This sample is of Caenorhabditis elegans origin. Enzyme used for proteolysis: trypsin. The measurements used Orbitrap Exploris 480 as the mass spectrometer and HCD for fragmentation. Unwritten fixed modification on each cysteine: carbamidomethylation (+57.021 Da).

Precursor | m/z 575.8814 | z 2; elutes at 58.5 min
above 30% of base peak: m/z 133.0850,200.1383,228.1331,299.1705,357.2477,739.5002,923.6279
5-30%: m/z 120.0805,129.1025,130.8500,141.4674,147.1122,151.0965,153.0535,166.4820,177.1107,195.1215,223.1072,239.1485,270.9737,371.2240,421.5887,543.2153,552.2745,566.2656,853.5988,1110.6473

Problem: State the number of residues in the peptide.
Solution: Number of residues: 11.

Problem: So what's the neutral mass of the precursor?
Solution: Multiplying (m/z − 1.00728) by 2 gives a neutral mass of 1149.748 Da.

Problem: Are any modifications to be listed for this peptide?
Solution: None to report.

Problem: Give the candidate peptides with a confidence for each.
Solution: NIALGILVPIK
Conf.: confident

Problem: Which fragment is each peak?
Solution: 200.1383 (a2), 357.2477 (y3), 228.1331 (b2), 923.6279 (y9), 739.5002 (y7), 299.1705 (b3), 147.1122 (y1), 129.1025 (y1-H2O)

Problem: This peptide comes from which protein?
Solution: UDENN FNIP1/2-type domain-containing protein (fnip-2, H2L0I8), residues 412 to 422.

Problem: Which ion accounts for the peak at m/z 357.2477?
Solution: m/z 357.2477 = y3; the last 3 residues (PIK), charge 1+.